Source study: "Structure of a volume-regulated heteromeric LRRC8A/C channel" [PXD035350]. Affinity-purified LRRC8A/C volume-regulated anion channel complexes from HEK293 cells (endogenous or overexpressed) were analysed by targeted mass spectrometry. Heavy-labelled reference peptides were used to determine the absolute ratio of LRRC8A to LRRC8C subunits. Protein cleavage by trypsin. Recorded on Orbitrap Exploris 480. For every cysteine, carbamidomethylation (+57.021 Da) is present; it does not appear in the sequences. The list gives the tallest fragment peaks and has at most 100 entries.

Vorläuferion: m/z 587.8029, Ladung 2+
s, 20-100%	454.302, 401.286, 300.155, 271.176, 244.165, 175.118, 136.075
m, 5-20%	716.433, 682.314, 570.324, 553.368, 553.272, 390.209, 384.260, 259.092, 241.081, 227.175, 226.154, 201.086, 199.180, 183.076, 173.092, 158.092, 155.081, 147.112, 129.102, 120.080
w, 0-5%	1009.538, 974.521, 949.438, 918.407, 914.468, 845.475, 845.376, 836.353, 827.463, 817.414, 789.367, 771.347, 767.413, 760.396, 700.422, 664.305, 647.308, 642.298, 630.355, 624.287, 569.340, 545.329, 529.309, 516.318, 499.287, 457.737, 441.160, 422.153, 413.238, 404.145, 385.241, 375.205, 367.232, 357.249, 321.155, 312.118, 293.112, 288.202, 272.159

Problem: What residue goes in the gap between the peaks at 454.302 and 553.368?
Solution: The step is 99.066; valine (V) has residue mass 99.068 and matches it.

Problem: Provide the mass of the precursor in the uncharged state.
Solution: 1173.591 Da, where the mass equals 2 times (m/z − 1.00728).

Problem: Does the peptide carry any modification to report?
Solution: No, nothing to report.

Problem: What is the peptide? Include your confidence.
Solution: {"EAEEYVPLPK": "almost certain, 99%"}

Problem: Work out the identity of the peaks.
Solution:
244.165 → y2
136.075 → imm. Y
454.302 → y4
173.092 → a2
183.076 → b2-H2O
129.102 → y1-H2O
201.086 → b2
147.112 → y1
553.368 → y5
716.433 → y6
226.154 → y2-H2O
312.118 → b3-H2O
845.475 → y7
441.160 → b4-H2O
404.145 → internal EEY-H2O
974.521 → y8
357.249 → y3
422.153 → internal EEY
827.463 → y7-H2O

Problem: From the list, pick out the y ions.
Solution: y1, y2, y3, y4, y5, y6, y7 and y8.

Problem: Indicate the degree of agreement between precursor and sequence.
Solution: m/z (calc) = 587.8032; error = -0.4 ppm.